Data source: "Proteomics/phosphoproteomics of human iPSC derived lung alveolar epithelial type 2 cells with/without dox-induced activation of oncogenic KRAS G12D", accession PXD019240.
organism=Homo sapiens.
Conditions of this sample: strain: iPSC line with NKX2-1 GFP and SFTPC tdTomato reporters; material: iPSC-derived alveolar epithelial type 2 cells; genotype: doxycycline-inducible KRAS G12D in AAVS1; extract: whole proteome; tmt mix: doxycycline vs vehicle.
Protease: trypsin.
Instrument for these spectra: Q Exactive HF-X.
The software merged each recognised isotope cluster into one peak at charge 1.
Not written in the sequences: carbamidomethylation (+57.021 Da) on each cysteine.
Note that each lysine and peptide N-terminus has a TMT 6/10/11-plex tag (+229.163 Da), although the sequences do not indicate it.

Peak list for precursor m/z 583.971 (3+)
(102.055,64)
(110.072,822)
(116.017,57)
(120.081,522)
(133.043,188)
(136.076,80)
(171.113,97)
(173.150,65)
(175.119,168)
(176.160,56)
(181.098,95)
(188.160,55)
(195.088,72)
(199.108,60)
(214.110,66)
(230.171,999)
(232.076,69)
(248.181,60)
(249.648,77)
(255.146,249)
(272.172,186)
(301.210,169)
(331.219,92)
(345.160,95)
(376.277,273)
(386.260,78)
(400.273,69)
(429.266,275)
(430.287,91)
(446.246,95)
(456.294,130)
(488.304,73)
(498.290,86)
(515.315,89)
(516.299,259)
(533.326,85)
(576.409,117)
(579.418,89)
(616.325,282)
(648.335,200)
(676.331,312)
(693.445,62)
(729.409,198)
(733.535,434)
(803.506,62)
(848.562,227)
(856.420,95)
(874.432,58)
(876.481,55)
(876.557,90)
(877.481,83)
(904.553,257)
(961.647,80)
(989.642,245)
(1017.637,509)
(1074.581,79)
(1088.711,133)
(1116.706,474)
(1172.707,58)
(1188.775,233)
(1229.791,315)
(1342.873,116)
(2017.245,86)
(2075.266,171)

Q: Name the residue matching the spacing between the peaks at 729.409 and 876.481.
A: They sit 147.072 apart, and that matches phenylalanine (F) (residue mass 147.068).

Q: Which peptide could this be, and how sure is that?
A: AQSCPTFLCALPR
Est. probability: 0.99

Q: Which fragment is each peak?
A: y1 at 175.119, y2 at 272.172, y4 at 456.294, y5 at 616.325, y6 at 729.409, y7 at 876.481, y9 at 1074.581, b1 at 301.210, b2 at 429.266, b3 at 516.299, b4 at 676.331, b6 at 874.432, y2-NH3 at 255.146, b3-H2O at 498.290, b6-H2O at 856.420, a3 at 488.304, a4 at 648.335, int LCA at 345.160, immonium F at 120.081, immonium C(cam) at 133.043, whole tag at 230.171

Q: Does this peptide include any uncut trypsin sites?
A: Missed sites: 0.

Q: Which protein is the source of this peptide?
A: ATP synthase mitochondrial F1 complex assembly factor 1 (ATPAF1, Q5TC12), residues 191 to 203.

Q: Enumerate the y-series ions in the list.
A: y1, y2, y4, y5, y6, y7 and y9.

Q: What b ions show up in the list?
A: b1, b2, b3, b4 and b6.